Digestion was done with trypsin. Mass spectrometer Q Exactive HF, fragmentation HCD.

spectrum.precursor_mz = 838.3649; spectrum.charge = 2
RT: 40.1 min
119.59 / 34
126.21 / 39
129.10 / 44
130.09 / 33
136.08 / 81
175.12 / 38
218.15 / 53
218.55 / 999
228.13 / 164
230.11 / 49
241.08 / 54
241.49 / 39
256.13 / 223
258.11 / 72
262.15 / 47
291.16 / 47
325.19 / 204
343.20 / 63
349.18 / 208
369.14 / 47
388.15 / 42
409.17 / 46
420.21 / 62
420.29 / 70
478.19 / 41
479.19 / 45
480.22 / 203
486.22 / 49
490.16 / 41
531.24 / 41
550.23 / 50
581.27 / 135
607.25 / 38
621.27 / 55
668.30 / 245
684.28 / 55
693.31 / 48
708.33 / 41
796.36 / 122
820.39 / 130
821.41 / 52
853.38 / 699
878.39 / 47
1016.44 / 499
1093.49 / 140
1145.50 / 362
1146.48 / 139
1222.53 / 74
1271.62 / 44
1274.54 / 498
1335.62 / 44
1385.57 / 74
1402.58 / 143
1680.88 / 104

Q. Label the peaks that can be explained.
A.
  853.38 y8
  1016.44 y9
  1274.54 y11
  1145.50 y10
  668.30 y6
  256.13 b3-H2O
  349.18 y3
  480.22 y4
  228.13 internal VQ
  1402.58 y12
  581.27 y5
  796.36 y7
  136.08 imm Y
  1385.57 y12-NH3
  258.11 internal QE
  486.22 internal VQEE
  230.11 internal QE-CO
  262.15 y2
  531.24 b5
  175.12 y1

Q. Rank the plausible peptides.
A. SSVQEEYGQSTMSSR
Posterior probability: 0.99

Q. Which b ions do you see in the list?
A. b5.

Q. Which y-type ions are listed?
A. y1, y2, y3, y4, y5, y6, y7, y8, y9, y10, y11 and y12.